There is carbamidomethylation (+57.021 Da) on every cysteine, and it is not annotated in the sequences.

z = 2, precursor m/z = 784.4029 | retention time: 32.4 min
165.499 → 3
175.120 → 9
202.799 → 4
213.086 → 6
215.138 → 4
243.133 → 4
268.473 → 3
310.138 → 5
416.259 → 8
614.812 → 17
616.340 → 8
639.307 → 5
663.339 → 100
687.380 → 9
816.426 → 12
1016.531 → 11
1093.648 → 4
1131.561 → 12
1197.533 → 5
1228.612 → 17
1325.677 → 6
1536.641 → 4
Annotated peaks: 175.12: y1+; 416.26: y4+; 616.34: y6+; 687.38: y7+; 816.43: y8+; 1016.53: y10+; 1131.56: y11+; 1228.61: y12+; 614.81: y12++; 1325.68: y13+; 663.34: y13++; 243.13: b2+; 639.31: b6+; 215.14: a2+; 213.09: PD internal; 310.14: PPD internal
Putative peptide: LEPPDSLEAAEAGIR 0.99
Mods: none; Calculated monoisotopic mass: 1566.7890 Da; Neutral mass: 1566.791 Da; Peptide ends: one end was not made by the enzyme

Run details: The study asks how the CCCH zinc finger protein MD3 controls male gametocyte development in Plasmodium falciparum. Proximity labelling (BioID) of MD3 in gametocytes, followed by mass spectrometry of the biotinylated proteins, was used to map its interaction network. BioID proximity labelling in gametocytes, streptavidin enrichment of biotinylated proteins, then LC-MS/MS proteomics. The digesting enzyme was trypsin. The peptide ions were fragmented by HCD.